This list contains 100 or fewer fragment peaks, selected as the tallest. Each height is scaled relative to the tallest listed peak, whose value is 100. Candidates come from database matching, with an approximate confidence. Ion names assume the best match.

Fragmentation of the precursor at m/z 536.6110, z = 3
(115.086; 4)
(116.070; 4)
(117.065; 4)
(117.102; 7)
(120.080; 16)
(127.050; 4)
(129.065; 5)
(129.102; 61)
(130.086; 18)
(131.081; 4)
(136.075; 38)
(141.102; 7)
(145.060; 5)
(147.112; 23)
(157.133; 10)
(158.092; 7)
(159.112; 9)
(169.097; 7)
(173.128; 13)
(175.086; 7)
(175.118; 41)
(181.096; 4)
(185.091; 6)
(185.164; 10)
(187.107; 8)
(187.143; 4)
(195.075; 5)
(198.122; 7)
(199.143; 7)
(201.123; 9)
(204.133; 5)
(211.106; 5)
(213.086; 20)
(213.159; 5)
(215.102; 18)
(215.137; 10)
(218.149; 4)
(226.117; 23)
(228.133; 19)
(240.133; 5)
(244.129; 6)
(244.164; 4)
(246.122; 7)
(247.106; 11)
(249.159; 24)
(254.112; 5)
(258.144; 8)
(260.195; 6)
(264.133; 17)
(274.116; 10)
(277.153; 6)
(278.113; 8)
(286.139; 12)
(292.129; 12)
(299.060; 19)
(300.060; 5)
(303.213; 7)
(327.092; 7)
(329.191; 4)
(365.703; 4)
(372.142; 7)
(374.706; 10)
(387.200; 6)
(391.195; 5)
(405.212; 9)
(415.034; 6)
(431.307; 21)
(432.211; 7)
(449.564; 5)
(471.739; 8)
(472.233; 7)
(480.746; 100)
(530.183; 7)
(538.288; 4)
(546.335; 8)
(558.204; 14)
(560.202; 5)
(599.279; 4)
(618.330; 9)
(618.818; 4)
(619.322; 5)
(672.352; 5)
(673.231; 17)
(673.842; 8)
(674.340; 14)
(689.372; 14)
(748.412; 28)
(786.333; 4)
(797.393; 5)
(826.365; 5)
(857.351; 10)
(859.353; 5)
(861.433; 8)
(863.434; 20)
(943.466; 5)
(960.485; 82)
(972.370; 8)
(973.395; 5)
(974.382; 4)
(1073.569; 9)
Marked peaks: {"y1 +R": 175.118, "y2 +K": 303.213, "y3 +K": 431.307, "y4 +D": 546.335, "y5 +W(+15.99)": 748.412, "y5++": 374.706, "y6 +D": 863.434, "y7 +P": 960.485, "y7++": 480.746, "y8 +L": 1073.569, "y9++ +Y": 618.818, "b2 +GS": 145.060, "b3 +V": 244.129, "y1-NH3": 158.092, "y5-H2O++": 365.703, "y7-NH3": 943.466, "y7-H2O++": 471.739, "y7-NH3++": 472.233, "y10-H2O++": 673.842, "y10-NH3++": 674.340, "b2-H2O": 127.050, "b3-H2O": 226.117, "a2": 117.065, "int. SV-CO": 159.112, "int. SV-H2O": 169.097, "int. PD-CO": 185.091, "int. SV": 187.107, "int. PD": 213.086, "int. VQ": 228.133, "int. YL-CO": 249.159, "int. QY-CO": 264.133, "int. YL": 277.153, "int. QY": 292.129, "int. VQY": 391.195, "int. QYL": 405.212, "int. PDW(+15.99)D": 530.183, "imm Y": 136.075, "y9++ 13C": 619.322}
Matches:
#1 GSVQYLPDW(+15.99)DKKR (confidence 90%)
Molecular formula: C72H110N20O22
Bonds covered: 11 of 12
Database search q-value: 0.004
Residues the ladder does not order: G1-S2

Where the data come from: Proteins were digested with trypsin.